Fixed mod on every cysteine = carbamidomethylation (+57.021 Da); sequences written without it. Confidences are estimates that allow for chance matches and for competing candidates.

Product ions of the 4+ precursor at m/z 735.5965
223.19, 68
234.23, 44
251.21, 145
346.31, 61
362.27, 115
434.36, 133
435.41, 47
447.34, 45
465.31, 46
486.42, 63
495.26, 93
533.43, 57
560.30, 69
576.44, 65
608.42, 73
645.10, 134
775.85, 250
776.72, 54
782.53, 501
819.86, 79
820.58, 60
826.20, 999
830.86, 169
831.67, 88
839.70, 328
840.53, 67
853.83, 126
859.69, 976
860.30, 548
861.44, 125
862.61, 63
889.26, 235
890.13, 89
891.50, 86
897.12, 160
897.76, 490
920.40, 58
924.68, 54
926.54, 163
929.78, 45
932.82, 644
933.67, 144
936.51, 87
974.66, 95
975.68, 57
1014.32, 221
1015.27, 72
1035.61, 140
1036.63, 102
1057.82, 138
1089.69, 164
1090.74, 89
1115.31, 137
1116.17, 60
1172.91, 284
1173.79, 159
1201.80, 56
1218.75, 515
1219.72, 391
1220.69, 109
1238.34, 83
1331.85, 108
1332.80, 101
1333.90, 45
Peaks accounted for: y4+ (486.42) | y8+ (924.68) | y10++ (576.44) | y11++ (645.10) | y13++ (775.85) | y14++ (839.70) | y14+++ (560.30) | y16++ (932.82) | y17++ (1014.32) | y18++ (1057.82) | y19++ (1115.31) | y20++ (1172.91) | y20+++ (782.53) | y21++ (1238.34) | y22+++ (859.69) | y23+++ (897.12) | b2+ (251.21) | b4+ (465.31) | y7-NH3+ (820.58) | y9-NH3+ (1035.61) | b3-H2O+ (346.31) | b4-H2O+ (447.34) | b21-H2O++ (1218.75) | a2+ (223.19) | b7+ or b14++ (826.20) | y15++ or b23+++ (889.26) | y9-NH3+ iso1 (1036.63)
Assignment: YSITMDDSYSVQNFHVQSLTHPNQK [very high, 99%]
Modified residues: none
Share of listed intensity explained: 59%

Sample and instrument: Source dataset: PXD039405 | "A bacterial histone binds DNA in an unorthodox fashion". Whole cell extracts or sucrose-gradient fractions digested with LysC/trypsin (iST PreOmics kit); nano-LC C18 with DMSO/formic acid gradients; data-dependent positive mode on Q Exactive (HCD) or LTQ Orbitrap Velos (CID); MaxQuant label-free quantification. Recorded for this sample: organism: Bdellovibrio bacteriovorus; material: cells; extract: sucrose gradient top fraction (soluble cytosolic proteins); method: LTQ Orbitrap Velos, CID, 120 min stepped gradient. Cleavage enzyme: trypsin. The technique used to fragment the peptides was CID. Fragments were measured at unit resolution, so match them within 0.5 m/z.